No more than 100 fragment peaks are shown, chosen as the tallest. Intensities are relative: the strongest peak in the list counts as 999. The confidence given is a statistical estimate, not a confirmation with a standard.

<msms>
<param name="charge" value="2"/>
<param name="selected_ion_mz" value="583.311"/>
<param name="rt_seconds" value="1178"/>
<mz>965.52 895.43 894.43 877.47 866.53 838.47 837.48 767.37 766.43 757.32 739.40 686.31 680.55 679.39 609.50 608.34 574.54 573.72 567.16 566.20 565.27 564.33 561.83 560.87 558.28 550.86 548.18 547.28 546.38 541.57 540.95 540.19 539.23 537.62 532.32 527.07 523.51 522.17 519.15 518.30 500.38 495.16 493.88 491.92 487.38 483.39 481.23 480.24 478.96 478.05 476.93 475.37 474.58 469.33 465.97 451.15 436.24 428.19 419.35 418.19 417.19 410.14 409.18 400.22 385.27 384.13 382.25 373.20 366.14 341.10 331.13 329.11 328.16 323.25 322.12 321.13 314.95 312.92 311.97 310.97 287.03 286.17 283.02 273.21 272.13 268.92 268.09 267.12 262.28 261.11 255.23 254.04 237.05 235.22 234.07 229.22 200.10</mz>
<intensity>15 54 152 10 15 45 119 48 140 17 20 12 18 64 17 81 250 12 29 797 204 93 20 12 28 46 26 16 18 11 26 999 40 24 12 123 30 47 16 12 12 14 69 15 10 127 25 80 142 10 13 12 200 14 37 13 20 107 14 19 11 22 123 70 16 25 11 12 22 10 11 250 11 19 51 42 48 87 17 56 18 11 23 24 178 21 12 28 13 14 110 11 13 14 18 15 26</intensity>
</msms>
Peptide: LSQASAQAHPR (99%)
Molecular formula: C48H80N18O16
Theoretical neutral mass: 1164.6000 Da
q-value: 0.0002
Protein match: Pilus assembly protein FimV (BAE27_00580, A0A1E7YR21)
Neutral mass: 1164.607 Da
Order not fixed by the main ion series: P10-R11
Fragment matches: 255.23 -> y2-NH3 | 272.13 -> y2 | 329.11 -> b3 | 400.22 -> b4 | 409.18 -> y3 | 410.14 -> y3 isotope | 480.24 -> y4 | 481.23 -> y4 isotope | 483.39 -> y9²⁺ | 527.07 -> y10²⁺ | 540.19 -> b6-H2O | 558.28 -> b6 | 574.54 -> p-H2O²⁺ | 608.34 -> y5 | 609.50 -> y5 isotope | 679.39 -> y6 | 680.55 -> y6 isotope | 766.43 -> y7 | 767.37 -> y7 isotope | 837.48 -> y8 | 838.47 -> y8 isotope | 894.43 -> b9 | 895.43 -> b9 isotope

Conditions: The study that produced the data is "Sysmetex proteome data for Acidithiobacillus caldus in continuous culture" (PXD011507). Sample species: Acidithiobacillus caldus. The sample: strain: DSM 8584; genome: GCF_000175575.2; setting: axenic continuous culture, 38 °C; medium: Mackintosh basal salt medium with 5 mM potassium tetrathionate, pH 2.0. The peptides come from proteins digested with trypsin. The measurements used LTQ Orbitrap Elite as the mass spectrometer and CID for fragmentation. The fragment scans are low resolution (about ±0.5 m/z).